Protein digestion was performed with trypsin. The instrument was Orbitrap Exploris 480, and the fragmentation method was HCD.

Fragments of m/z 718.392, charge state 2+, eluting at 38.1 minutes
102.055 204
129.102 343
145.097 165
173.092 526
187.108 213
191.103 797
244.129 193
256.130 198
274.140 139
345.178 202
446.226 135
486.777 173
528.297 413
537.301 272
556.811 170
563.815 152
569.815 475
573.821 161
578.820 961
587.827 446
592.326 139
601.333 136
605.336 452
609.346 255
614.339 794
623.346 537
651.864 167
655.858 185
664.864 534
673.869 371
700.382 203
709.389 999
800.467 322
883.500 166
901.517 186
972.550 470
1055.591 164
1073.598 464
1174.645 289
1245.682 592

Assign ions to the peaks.
173.092,y2-H2O+
187.108,a2+
191.103,y2+
244.129,y3-H2O+
256.130,TAT-H2O internal
274.140,TAT internal
345.178,y4-H2O+
446.226,y5-H2O+
486.777,b9++
528.297,b10-H2O++
537.301,b10++
578.820,b11-H2O++
587.827,b11++
614.339,b12-H2O++
623.346,b12++
664.864,b13-H2O++
673.869,b13++
709.389,p-H2O++
800.467,b7+
883.500,b8-H2O+
901.517,b8+
972.550,b9+
1055.591,b10-H2O+
1073.598,b10+
1174.645,b11+
1245.682,b12+

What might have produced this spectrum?
DVKRTTVTATTATA, almost certain, 99%

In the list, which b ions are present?
b7, b8, b9, b10, b11, b12 and b13.

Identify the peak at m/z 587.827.
m/z 587.827 is assigned as b11++, that is, the first 11 residues (DVKRTTVTATT), charge 2+.

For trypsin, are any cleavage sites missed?
Cleavage did not occur after K3 and R4; the total is 2.

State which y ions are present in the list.
y2.